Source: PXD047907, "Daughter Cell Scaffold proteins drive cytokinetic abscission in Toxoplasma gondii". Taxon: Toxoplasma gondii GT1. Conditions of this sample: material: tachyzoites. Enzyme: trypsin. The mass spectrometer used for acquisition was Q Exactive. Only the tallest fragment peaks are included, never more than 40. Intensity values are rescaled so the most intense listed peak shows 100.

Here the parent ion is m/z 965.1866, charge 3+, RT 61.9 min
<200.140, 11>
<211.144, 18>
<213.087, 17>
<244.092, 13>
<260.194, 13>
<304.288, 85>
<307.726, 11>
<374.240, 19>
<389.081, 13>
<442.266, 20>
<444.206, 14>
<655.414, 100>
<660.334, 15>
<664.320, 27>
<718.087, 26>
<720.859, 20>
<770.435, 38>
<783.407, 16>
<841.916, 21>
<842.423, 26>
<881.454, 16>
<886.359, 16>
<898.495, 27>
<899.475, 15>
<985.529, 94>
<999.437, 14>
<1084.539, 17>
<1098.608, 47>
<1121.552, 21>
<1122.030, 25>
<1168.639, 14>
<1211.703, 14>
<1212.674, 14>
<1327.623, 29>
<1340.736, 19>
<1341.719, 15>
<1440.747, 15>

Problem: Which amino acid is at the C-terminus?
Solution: Residue: lysine (K).

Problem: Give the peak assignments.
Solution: b2-NH3 at 211.144; internal DP at 213.087; internal QD at 244.092; y2 at 260.194; y3 at 374.240; b4 at 442.266; internal SLQD at 444.206; y6 at 655.414; b12 2+ at 664.320; b13 2+ at 720.859; y7 at 770.435; b15 2+ at 841.916; b15 2+ iso1 at 842.423; y8 at 898.495; y9 at 985.529; b10 at 1084.539; y10 at 1098.608; y11 at 1211.703; b12 at 1327.623; y12 at 1340.736; b13 at 1440.747

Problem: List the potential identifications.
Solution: KVVDPDETSLQDLLELLSQDPALNLK (prob. 0.99)